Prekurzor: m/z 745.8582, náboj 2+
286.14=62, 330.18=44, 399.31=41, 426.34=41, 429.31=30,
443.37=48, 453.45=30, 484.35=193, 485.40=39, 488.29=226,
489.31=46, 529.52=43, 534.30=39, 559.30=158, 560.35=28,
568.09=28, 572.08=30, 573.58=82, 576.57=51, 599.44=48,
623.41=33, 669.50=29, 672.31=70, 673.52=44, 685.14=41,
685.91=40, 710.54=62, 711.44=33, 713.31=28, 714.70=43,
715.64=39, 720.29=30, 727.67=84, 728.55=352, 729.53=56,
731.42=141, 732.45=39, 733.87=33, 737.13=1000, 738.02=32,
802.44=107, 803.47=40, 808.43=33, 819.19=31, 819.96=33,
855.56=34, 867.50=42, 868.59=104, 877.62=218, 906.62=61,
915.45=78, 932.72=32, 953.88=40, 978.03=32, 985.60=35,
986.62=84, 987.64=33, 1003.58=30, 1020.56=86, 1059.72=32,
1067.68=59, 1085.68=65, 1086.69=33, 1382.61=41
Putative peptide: QQDVNYALAPEDK [0.99]
Mods: none; Elemental formula: C64H99N17O24; Calculated mass: 1489.7049 Da; Precursor error: -2.0 ppm; Backbone bonds with an ion: 5 of 12; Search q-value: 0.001; Protein's organism: Staphylococcus aureus; Order not shown by the fragments: Q1-V4, Y6-A7, P10-K13
Labelled peaks: 443.37 = a4, 488.29 = y4, 489.31 = y4 M+1, 559.30 = y5, 672.31 = y6, 731.42 = b6-NH3, 732.45 = b6-NH3 M+1, 737.13 = precursor-H2O++, 802.44 = b7-NH3, 803.47 = b7-NH3 M+1, 906.62 = y8, 915.45 = b8-NH3, 985.60 = b9-H2O, 986.62 = b9-NH3, 987.64 = b9-NH3 M+1, 1003.58 = b9, 1020.56 = y9

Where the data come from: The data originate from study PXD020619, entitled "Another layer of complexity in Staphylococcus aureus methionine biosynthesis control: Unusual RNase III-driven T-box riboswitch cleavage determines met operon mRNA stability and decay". Origin (species): Staphylococcus aureus subsp. aureus str. Newman. The proteins were cleaved with trypsin. Peptides were fragmented with CID. Expect fragment mass errors of up to 0.5 m/z.